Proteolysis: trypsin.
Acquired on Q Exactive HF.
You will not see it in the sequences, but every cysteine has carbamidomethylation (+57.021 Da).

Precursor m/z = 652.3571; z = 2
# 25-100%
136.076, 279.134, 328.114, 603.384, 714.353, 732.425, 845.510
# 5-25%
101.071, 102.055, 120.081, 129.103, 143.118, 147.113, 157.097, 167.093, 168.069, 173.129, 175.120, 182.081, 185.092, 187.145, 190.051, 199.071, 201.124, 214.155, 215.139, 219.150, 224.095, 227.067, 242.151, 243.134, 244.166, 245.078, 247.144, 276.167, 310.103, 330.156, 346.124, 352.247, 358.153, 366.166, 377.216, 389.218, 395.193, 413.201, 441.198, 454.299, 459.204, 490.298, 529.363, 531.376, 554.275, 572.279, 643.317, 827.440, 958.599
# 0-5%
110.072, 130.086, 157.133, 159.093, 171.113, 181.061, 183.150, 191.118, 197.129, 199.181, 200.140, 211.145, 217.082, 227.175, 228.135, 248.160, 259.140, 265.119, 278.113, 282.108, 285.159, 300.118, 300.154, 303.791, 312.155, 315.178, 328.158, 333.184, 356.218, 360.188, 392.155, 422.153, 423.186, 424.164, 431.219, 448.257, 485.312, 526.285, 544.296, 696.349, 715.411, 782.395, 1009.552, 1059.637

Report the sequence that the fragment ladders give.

Precursor at m/z 652.3571 and 2+, hence neutral mass 1302.700 Da.

From the C-terminus, the y series, with water plus one proton (19.018) as its origin:
y1 175.120: +156.102 = R
y2 276.167: +101.047 = T
y3 377.216: +101.049 = T
y4 490.298: +113.082 = L/I
y5 603.384: +113.086 = L/I
y6 732.425: +129.041 = E
y7 845.510: +113.085 = L/I
y8 958.599: +113.089 = L/I
y9 1059.637: +101.038 = T
From the last y ion to the intact peptide (MH+): 244.07 = possibly D + E, or M(+15.99) + P (order not shown)

b ladder, read from the N-terminal end, beginning with a proton (1.007):
b2 245.078: +244.071 = possibly D + E, or M(+15.99) + P (order not shown)
b3 346.124: +101.046 = T
b4 459.204: +113.080 = L/I

Putting the steps together: (244.071 Da)TLLELLTTR. This is not a full sequence. Any L could be I.

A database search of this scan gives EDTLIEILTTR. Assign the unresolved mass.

244.071 Da is ED, whose residues add up to 244.070.
Peptide mass: 1302.703 Da (calculated).

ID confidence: near certain
Peak assignments: 102.055 (a1) | 175.120 (y1) | 187.145 (int. TL-CO) | 197.129 (int. TL-H2O) | 199.181 (int. LI-CO) | 215.139 (int. TL) | 217.082 (a2) | 227.067 (b2-H2O) | 227.175 (int. LI) | 243.134 (int. IE) | 245.078 (b2) | 259.140 (y2-NH3) | 276.167 (y2) | 328.114 (b3-H2O) | 346.124 (b3) | 356.218 (int. LIE) | 360.188 (y3-NH3) | 377.216 (y3) | 441.198 (b4-H2O) | 459.204 (b4) | 490.298 (y4) | 554.275 (b5-H2O) | 603.384 (y5) | 732.425 (y6) | 845.510 (y7) | 958.599 (y8) | 1059.637 (y9)